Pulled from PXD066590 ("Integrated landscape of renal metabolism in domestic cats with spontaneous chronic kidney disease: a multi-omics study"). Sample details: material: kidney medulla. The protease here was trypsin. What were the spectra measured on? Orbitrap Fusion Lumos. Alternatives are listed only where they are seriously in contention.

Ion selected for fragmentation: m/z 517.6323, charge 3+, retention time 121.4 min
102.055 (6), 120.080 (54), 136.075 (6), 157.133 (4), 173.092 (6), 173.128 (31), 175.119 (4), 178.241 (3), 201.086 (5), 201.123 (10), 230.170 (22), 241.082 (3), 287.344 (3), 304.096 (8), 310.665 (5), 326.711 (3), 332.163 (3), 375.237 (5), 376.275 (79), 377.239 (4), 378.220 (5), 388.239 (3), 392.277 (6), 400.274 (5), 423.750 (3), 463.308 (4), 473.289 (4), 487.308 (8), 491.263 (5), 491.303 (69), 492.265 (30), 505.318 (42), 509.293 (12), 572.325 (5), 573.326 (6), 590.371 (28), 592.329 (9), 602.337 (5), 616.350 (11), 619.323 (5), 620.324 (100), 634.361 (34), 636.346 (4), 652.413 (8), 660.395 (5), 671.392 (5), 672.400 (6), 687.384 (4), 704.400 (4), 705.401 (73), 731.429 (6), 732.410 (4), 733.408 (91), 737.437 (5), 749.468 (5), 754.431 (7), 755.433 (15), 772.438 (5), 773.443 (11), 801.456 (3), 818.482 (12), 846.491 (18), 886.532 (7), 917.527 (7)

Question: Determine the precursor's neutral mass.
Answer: The value is 1549.875 Da, the product of (m/z − 1.00728) and 3.

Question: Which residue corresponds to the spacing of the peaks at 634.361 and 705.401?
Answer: For a gap of 71.040, the match is alanine (A), with residue mass 71.037.

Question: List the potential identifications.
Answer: (tmt)-FDQLLAEEK(tmt)
P(correct): 0.99

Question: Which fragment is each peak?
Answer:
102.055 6 imm E
120.080 54 imm F
136.075 6 none
157.133 4 none
173.092 6 internal-AE-CO
173.128 31 none
175.119 4 none
178.241 3 none
201.086 5 internal-AE
201.123 10 none
230.170 22 cleaved tag
241.082 3 none
287.344 3 none
304.096 8 none
310.665 5 none
326.711 3 none
332.163 3 none
375.237 5 none
376.275 79 y1
377.239 4 b1
378.220 5 none
388.239 3 none
392.277 6 none
400.274 5 none
423.750 3 none
463.308 4 none
473.289 4 none
487.308 8 y2-H2O
491.263 5 none
491.303 69 none
492.265 30 b2
505.318 42 y2
509.293 12 none
572.325 5 none
573.326 6 none
590.371 28 none
592.329 9 a3
602.337 5 none
616.350 11 y3-H2O
619.323 5 none
620.324 100 b3
634.361 34 y3
636.346 4 none
652.413 8 none
660.395 5 none
671.392 5 none
672.400 6 none
687.384 4 y4-H2O
704.400 4 none
705.401 73 y4
731.429 6 none
732.410 4 none
733.408 91 b4
737.437 5 none
749.468 5 none
754.431 7 none
755.433 15 none
772.438 5 none
773.443 11 none
801.456 3 y5-NH3
818.482 12 y5
846.491 18 b5
886.532 7 none
917.527 7 b6

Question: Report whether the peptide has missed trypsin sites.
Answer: It has none.

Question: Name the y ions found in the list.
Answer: y1, y2, y3, y4 and y5.